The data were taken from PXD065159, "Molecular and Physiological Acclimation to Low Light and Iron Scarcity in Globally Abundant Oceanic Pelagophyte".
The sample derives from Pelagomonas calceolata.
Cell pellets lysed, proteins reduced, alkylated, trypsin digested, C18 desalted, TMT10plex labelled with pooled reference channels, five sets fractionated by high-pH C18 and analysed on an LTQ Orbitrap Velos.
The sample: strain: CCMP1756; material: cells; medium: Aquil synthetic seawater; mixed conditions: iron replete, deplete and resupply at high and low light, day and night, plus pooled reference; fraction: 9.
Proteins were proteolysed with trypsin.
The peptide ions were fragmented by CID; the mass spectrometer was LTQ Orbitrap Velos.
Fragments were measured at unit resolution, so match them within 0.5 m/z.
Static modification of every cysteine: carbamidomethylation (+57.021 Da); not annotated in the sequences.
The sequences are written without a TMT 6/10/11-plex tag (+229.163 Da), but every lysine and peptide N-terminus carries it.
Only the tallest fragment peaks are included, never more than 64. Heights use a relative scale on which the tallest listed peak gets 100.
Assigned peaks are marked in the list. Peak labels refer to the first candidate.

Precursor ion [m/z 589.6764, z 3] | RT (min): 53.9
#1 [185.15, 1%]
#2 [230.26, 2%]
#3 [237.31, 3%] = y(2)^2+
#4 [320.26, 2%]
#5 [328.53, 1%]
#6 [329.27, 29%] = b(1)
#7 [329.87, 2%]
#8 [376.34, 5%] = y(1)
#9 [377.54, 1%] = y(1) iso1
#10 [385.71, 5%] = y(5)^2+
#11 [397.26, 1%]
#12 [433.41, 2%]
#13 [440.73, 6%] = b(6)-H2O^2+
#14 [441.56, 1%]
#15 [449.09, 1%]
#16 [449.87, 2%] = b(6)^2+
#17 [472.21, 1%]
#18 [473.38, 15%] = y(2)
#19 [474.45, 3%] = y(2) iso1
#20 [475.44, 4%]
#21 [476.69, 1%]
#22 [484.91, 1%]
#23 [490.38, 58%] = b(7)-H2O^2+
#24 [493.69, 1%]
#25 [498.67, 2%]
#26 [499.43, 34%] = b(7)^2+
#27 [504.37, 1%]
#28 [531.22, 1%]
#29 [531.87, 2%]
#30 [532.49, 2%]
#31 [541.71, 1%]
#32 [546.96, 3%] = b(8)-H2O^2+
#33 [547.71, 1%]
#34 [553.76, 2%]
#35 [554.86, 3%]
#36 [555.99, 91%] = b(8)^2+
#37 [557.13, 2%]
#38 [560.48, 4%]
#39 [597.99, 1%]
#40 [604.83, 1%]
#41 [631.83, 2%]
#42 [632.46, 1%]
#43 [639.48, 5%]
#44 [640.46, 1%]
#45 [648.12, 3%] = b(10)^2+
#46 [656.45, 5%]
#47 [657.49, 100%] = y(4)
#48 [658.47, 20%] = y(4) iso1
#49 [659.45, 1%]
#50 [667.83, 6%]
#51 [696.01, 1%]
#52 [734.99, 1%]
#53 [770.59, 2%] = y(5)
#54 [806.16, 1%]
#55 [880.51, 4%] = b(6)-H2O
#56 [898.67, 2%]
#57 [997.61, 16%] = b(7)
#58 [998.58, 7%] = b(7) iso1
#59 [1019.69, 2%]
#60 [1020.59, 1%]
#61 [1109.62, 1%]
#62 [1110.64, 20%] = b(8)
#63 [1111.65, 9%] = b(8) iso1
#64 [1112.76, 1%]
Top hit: VMSTYSVIPSPK - very strong, 99%
Formula: C75[13C]8H137N15[15N]2O22S
Explained intensity: 84%
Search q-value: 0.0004
Measured neutral mass: 1766.007 Da